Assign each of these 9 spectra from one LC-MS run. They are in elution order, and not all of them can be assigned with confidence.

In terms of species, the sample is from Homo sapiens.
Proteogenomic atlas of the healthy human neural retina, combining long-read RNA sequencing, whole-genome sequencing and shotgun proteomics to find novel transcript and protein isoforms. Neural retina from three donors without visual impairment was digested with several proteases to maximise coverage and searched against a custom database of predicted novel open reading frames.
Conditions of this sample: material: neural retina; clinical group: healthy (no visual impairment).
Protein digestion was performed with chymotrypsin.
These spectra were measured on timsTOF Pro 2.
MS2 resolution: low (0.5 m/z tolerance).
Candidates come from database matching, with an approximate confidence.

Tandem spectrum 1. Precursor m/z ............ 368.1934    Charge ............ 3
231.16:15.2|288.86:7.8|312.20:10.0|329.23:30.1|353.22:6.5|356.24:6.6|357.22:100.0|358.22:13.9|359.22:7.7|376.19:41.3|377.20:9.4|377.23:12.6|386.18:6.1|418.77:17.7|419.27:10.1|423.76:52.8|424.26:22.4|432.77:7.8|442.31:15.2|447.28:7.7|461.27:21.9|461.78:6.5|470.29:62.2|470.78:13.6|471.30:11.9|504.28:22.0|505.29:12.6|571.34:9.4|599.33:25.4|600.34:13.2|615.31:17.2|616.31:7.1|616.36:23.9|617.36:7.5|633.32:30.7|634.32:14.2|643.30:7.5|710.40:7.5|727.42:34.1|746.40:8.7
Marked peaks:
| m/z | ion |
|---|---|
| 376.19 | y3 +HGY |
| 504.28 | y4 +K |
| 633.32 | y5 +E |
| 746.40 | y6 +L |
| 357.22 | b3 +RAE |
| 470.29 | b4 +L |
| 599.33 | b5 +E |
| 727.42 | b6 +K |
| 432.77 | b7++ +H |
| 461.27 | b8++ +G |
| 615.31 | y5-H2O |
| 710.40 | b6-NH3 |
| 423.76 | b7-H2O++ |
| 329.23 | a3 |
| 358.22 | b3 M+1 |
| 377.20 | y3 M+1 |
| 600.34 | b5 M+1 |
| 634.32 | y5 M+1 |
Potential peptides:
  RAELEKHGY (confidence 99%)
Backbone bonds with an ion: 6 of 8
Species: Homo sapiens

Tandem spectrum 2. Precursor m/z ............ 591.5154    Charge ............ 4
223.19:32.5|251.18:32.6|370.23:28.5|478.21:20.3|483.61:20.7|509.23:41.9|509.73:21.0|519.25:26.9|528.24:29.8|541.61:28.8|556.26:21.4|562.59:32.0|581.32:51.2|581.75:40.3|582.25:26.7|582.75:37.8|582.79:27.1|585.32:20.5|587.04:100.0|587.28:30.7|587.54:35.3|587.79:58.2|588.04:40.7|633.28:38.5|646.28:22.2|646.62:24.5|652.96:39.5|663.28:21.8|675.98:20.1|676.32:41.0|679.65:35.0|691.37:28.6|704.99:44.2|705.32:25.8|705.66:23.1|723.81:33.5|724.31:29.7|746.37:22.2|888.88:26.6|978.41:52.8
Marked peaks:
| m/z | ion |
|---|---|
| 581.32 | y5 |
| 705.32 | y19+++ |
| 251.18 | b2 +HL |
| 663.28 | y6-NH3 |
| 370.23 | b3-H2O |
| 556.26 | b4-H2O |
| 223.19 | a2 |
Potential peptides:
  HLHWGSSDDHGSEHTVDGVKY (confidence 90%)
Backbone bonds with an ion: 2 of 20
Species: Homo sapiens

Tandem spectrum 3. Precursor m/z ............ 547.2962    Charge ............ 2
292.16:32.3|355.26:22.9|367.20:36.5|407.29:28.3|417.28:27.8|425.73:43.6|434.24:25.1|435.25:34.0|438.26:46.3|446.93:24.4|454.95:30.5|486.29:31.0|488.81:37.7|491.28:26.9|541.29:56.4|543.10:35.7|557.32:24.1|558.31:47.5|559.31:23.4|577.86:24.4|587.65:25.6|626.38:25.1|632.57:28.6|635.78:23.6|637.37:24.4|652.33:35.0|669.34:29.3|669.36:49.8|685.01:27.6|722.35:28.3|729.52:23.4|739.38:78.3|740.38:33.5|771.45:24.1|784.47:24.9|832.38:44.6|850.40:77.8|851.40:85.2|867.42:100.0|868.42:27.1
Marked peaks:
| m/z | ion |
|---|---|
| 652.33 | y6 |
| 739.38 | y7 +S |
| 867.42 | y8 +K |
| 434.24 | y8++ |
| 355.26 | b3 +ILK |
| 626.38 | b6 +SSP |
| 722.35 | b7-H2O or y7-NH3 |
| 868.42 | y8 M+1 |
Potential peptides:
  ILKSSPNATY (confidence 85%)
Backbone bonds with an ion: 4 of 9
Species: Homo sapiens

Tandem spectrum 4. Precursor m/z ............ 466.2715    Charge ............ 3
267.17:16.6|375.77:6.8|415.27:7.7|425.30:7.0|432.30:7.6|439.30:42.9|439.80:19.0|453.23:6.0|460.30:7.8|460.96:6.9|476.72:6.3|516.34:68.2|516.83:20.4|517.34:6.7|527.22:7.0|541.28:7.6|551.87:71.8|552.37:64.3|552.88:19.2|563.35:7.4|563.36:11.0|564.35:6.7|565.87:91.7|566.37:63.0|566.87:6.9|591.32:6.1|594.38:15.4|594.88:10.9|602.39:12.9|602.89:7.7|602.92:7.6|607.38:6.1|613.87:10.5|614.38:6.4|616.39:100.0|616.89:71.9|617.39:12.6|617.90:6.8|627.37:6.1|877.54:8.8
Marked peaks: no ion series assigned
Potential peptides: none found

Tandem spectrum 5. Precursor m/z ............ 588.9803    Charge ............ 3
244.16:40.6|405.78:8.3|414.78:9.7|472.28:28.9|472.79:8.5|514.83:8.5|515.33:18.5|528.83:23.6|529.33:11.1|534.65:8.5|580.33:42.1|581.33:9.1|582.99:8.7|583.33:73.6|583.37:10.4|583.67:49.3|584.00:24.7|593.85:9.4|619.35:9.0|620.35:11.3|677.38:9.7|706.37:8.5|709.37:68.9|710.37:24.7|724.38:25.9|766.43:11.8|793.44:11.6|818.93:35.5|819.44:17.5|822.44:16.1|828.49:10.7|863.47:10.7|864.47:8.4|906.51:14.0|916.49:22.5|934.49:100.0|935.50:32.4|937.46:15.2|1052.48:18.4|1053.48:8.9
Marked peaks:
| m/z | ion |
|---|---|
| 580.33 | y4 |
| 709.37 | y5 +E |
| 822.44 | y6 +L |
| 937.46 | y7 +D |
| 1052.48 | y8 +D |
| 818.93 | y13++ |
| 828.49 | b7 |
| 414.78 | b7++ |
| 472.28 | b8++ +D |
| 405.78 | b7-H2O++ |
| 528.83 | b9++ or b13+++ |
| 582.99 | parent-H2O+++ |
| 581.33 | y4 M+1 |
| 710.37 | y5 M+1 |
| 1053.48 | y8 M+1 |
Potential peptides:
  KLEKTIDDLEERLY (confidence 90%)
Backbone bonds with an ion: 6 of 13

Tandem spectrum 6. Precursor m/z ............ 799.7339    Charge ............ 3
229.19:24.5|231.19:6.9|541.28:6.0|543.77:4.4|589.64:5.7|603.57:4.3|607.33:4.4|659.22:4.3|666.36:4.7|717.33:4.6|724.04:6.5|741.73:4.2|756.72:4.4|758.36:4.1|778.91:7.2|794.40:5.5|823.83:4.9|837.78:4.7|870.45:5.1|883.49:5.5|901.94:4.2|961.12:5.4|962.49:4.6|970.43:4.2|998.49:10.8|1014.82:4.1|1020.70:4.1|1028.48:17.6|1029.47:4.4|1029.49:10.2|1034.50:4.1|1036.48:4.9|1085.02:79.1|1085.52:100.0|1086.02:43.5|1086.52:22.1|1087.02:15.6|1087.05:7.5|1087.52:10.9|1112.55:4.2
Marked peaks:
| m/z | ion |
|---|---|
| 229.19 | y2 +PL |
| 883.49 | y8 |
| 1028.48 | b20++ |
| 1085.52 | b21++ +L |
Potential peptides:
  SSPSDTKAESPAEKVPEESVLPL (confidence 90%)
Backbone bonds with an ion: 3 of 22
Species: Homo sapiens

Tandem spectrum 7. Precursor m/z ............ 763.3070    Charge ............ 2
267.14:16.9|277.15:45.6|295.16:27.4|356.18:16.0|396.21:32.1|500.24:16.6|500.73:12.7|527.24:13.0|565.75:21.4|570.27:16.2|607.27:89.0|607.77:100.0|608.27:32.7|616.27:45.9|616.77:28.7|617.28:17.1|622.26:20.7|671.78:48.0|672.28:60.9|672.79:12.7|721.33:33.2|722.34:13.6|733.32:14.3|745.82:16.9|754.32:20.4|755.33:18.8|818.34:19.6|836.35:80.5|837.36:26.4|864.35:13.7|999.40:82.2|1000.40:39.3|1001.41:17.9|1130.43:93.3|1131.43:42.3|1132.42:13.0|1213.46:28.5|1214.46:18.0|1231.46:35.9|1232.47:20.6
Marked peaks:
| m/z | ion |
|---|---|
| 295.16 | y2 +EF |
| 396.21 | y3 +T |
| 527.24 | y4 +M |
| 267.14 | b2 +EH |
| 622.26 | b5 +PEE |
| 721.33 | b6 +V |
| 836.35 | b7 +D |
| 999.40 | b8 +Y |
| 500.24 | b8++ |
| 1130.43 | b9 +M |
| 565.75 | b9++ |
| 1231.46 | b10 +T |
| 616.27 | b10++ |
| 277.15 | y2-H2O |
| 818.34 | b7-H2O |
| 1213.46 | b10-H2O |
| 754.32 | parent-H2O++ |
| 722.34 | b6 M+1 |
| 837.36 | b7 M+1 |
| 1000.40 | b8 M+1 |
| 1131.43 | b9 M+1 |
| 1214.46 | b10-H2O M+1 |
| 1232.47 | b10 M+1 |
Potential peptides:
  EHPEEVDYMTEF (confidence 99%)
Backbone bonds with an ion: 7 of 11
Species: Homo sapiens

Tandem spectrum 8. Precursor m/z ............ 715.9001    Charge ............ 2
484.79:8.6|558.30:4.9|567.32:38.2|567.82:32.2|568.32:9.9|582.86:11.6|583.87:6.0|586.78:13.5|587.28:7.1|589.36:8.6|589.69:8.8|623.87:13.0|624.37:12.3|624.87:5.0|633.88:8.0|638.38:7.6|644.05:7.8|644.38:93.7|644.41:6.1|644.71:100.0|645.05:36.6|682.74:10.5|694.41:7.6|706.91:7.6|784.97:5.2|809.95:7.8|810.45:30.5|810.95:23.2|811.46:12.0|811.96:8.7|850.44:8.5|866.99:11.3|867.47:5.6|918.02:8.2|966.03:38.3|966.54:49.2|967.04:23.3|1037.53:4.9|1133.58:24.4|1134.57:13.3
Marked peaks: no ion series assigned
Potential peptides: unknown

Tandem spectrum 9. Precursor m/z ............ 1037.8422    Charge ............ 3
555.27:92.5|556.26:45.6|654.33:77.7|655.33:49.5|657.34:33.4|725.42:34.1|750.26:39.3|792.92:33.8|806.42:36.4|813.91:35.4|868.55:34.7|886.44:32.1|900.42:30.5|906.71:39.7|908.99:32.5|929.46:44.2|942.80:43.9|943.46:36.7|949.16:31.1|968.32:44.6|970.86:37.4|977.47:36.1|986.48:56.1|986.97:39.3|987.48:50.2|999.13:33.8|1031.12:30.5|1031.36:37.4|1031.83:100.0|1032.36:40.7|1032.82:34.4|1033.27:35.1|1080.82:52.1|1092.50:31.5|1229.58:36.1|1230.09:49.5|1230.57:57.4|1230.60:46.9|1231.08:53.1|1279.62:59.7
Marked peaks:
| m/z | ion |
|---|---|
| 555.27 | y5 |
| 654.33 | y6 +V |
| 813.91 | y14++ |
| 725.42 | b6 |
| 986.48 | b17++ |
| 1230.09 | b21++ |
| 1279.62 | b22++ +V |
| 556.26 | y5 M+1 |
Potential peptides:
  RNPIPFPETFDGDTDRLPEFIVQTGSY (confidence 90%)
Backbone bonds with an ion: 5 of 26
Species: Homo sapiens